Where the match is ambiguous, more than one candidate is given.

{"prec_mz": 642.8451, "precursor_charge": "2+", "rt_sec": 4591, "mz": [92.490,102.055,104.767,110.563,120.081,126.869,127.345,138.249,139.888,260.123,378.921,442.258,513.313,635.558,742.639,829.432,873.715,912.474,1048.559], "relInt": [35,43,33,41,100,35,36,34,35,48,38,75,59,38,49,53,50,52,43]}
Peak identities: 912.474 -> y7+; 260.123 -> b3+
Sequence: TGTLPTLQYYK (60%) or something else (40%)
Neutral mass: 1283.676 Da

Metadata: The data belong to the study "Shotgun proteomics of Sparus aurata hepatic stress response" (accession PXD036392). The sample under study is from Sparus aurata. Sample details: material: liver; trial: net handling; time: 45 days. The peptides result from digestion with trypsin. Acquisition was done on Q Exactive.